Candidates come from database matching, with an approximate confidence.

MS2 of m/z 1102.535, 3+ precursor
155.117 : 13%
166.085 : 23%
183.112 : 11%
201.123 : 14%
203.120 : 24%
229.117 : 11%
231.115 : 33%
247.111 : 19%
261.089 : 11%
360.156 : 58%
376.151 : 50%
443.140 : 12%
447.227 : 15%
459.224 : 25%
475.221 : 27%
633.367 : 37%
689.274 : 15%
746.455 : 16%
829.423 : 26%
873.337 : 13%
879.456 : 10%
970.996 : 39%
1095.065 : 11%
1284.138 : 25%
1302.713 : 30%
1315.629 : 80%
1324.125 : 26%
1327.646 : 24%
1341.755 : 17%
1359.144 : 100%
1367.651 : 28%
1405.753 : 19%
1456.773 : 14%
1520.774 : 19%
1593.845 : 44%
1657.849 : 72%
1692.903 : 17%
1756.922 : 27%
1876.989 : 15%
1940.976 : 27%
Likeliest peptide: VMEVISP(ox)DDDFVWVHDYHLM(ox)VLPTFLR
Chance of being right: 0.50
Alternative assignments: VM(ox)EVISPDDDFVWVHDYHLM(ox)VLPTFLR (prob. 0.25); VMEVISPDDDFVW(ox)VHDYHLM(ox)VLPTFLR (prob. 0.15)
The doubt is over which residue is modified.
Organism: Arabidopsis thaliana
Assignments for the first candidate:
183.112,int(IS-H2O)
201.123,int(IS)
203.120,a2
229.117,int(EV)
231.115,b2
247.111,int(M(ox)V)
261.089,int(ME)
360.156,b3
459.224,b4
633.367,y5
746.455,y6
829.423,y13^2
1095.065,y17^2
1315.629,y21-NH3^2
1324.125,y21^2
1341.755,y11-CH4SO
1359.144,y22-NH3^2
1367.651,y22^2
1405.753,y11
1520.774,y12
1593.845,y13-CH4SO
1657.849,y13
1692.903,y14-CH4SO
1756.922,y14

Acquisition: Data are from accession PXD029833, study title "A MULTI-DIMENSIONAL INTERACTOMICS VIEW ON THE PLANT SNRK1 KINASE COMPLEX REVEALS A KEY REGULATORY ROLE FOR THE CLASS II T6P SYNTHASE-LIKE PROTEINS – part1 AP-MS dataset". Sample origin: Arabidopsis thaliana. Digestion: trypsin.